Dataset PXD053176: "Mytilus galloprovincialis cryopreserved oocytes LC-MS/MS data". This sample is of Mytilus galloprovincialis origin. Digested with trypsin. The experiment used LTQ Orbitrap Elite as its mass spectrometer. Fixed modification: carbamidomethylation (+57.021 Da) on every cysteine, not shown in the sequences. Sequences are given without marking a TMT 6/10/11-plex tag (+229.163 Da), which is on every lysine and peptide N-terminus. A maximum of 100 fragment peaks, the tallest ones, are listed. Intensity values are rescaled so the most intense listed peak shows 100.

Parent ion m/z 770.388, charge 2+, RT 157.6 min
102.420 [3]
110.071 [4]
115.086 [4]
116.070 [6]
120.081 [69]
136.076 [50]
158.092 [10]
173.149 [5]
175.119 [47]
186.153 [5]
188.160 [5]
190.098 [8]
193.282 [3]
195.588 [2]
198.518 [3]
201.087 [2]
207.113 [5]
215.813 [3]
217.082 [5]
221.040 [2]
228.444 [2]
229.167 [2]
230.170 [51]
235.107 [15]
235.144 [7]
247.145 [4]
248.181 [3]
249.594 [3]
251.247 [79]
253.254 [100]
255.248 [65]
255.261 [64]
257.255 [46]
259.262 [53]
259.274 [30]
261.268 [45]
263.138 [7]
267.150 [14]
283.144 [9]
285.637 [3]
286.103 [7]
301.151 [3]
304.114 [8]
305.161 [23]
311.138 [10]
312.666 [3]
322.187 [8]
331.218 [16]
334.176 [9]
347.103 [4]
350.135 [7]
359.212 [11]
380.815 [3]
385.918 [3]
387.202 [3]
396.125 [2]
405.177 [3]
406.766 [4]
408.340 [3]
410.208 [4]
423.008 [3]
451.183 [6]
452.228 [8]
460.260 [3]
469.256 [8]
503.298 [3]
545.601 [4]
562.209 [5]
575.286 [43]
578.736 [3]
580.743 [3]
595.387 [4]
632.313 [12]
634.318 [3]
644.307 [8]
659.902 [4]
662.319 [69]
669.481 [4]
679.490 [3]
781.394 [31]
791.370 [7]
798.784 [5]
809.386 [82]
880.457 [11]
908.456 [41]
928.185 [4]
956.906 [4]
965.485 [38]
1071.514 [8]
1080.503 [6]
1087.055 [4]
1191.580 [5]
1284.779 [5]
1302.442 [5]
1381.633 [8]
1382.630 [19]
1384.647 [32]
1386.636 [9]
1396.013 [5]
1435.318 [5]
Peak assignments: 120.081 = F immonium, 136.076 = Y immonium, 158.092 = y1-NH3, 175.119 = y1, 230.170 = intact tag, 286.103 = int TDS-H2O, 304.114 = int TDS, 305.161 = y2-NH3, 322.187 = y2, 331.218 = a1, 334.176 = int SFV, 350.135 = int DSF, 359.212 = b1, 410.208 = int FVY, 451.183 = int TDSF, 452.228 = y3-NH3, 460.260 = b2, 469.256 = y3, 575.286 = b3, 632.313 = y4, 644.307 = b4-H2O, 662.319 = b4, 781.394 = a5, 791.370 = b5-H2O, 809.386 = b5, 880.457 = a6, 908.456 = b6, 965.485 = y7, 1071.514 = b7, 1080.503 = y8
Match: ETDSFVYFFR
Estimated probability: 0.99
Formula: C71[13C]4H103N14[15N]O20 | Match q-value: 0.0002 | Organism: Mytilus galloprovincialis | Neutral mass: 1538.761 Da | Residues the ladder does not order: none